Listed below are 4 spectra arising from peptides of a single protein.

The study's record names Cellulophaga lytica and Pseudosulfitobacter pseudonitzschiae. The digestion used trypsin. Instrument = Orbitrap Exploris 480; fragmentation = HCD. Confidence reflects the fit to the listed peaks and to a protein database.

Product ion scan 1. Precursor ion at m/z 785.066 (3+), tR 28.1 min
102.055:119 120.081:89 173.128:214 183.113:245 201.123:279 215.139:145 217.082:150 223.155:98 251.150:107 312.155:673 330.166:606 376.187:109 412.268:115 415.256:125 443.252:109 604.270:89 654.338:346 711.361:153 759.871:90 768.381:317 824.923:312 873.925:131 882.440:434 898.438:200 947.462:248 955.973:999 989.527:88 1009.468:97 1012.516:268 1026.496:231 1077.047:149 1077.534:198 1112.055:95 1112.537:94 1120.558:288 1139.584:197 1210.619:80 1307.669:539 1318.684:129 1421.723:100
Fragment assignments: 102.055 imm E | 120.081 imm F | 173.128 a2 | 183.113 b2-H2O | 201.123 b2 | 217.082 int SE | 312.155 b3-H2O | 330.166 b3 | 376.187 int IFD | 412.268 y3 | 415.256 a4 | 443.252 b4 | 654.338 y11++ | 711.361 y12++ | 759.871 y13-NH3++ | 768.381 y13++ | 824.923 y14++ | 873.925 y15-NH3++ | 882.440 y15++ | 898.438 y7 | 947.462 y16-NH3++ | 955.973 y16++ | 1009.468 y8-NH3 | 1012.516 y17++ | 1026.496 y8 | 1077.047 y18++ | 1120.558 y19++ | 1139.584 y9 | 1210.619 y10 | 1307.669 y11 | 1421.723 y12
Candidates: {"ISEIFDINNPALQNNEEHKK": 0.99}

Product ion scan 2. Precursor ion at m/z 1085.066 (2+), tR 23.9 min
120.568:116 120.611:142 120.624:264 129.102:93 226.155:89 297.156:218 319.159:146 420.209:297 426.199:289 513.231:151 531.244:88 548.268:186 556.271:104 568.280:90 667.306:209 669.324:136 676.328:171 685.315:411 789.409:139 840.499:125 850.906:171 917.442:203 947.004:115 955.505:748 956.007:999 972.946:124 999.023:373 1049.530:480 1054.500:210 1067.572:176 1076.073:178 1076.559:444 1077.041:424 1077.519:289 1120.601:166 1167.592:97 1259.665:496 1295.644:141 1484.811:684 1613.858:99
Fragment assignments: 129.102 y1-H2O | 226.155 int PK | 297.156 int PAQ | 319.159 y3 | 420.209 y4 | 426.199 int PAQE | 531.244 y5-NH3 | 548.268 y5 | 556.271 b6 | 667.306 b7-H2O | 676.328 y6 | 685.315 b7 | 789.409 y7 | 955.505 y17++ | 956.007 y17++ 13C | 999.023 y18++ | 1049.530 y9 | 1076.559 parent-NH3++ | 1120.601 b11 | 1259.665 y11 | 1484.811 y13 | 1613.858 y14
Candidates: {"TASPAQEPKPLPYLQQTGDK": 0.99}

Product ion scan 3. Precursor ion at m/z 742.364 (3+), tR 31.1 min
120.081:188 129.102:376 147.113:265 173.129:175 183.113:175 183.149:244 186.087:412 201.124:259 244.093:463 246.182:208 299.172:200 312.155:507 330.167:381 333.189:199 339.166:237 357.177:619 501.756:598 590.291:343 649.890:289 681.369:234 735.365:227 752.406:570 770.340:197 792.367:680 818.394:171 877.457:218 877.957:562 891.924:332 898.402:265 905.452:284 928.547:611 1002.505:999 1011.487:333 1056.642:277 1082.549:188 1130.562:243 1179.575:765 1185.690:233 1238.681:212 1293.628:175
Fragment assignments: 120.081 imm F | 129.102 y1-H2O | 147.113 y1 | 173.129 a2 | 183.113 b2-H2O | 201.124 b2 | 312.155 b3-H2O | 330.167 b3 | 590.291 y10++ | 770.340 y6 | 818.394 y14++ | 891.924 y15++ | 898.402 y7 | 1011.487 y8 | 1179.575 y10 | 1293.628 y11
Candidates: {"ISEIFDINNPALQNNEEHK": 0.90}

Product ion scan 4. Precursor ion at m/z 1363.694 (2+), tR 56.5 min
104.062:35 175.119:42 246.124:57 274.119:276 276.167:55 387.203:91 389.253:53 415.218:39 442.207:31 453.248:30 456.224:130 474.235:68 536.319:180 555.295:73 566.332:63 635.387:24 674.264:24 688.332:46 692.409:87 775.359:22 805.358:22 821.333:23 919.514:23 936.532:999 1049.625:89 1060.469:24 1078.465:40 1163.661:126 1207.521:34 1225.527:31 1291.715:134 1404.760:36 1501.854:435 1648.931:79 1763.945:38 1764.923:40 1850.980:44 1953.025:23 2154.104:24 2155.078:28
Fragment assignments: 175.119 y1 | 246.124 a2 | 274.119 b2 | 276.167 y2 | 387.203 b3 | 389.253 y3 | 415.218 int ISVD | 453.248 int PIQN | 456.224 b4-H2O | 474.235 b4 | 536.319 y4 | 555.295 b5-H2O | 566.332 int PIQNI | 635.387 y5 | 688.332 b6 | 692.409 y6 | 775.359 b7 | 936.532 y8 | 1078.465 b10 | 1163.661 y10 | 1207.521 b11-H2O | 1225.527 b11 | 1291.715 y11 | 1501.854 y13 | 1648.931 y14 | 1763.945 y15 | 1850.980 y16 | 2154.104 y19
Candidates: {"SWISVDSTSDFPIQNIPFGVFLTR": 0.99}

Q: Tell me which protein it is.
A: fumarylacetoacetase (Celly_2655, F0R9X7, Cellulophaga lytica).

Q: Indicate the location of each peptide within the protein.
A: SWISVDSTSDFPIQNIPFGVFLTR (12-35), ISEIFDINNPALQNNEEHK (94-112), ISEIFDINNPALQNNEEHKK (94-113), TASPAQEPKPLPYLQQTGDK (283-302).

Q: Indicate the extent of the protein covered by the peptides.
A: 64 of the 427 residues, or 15%.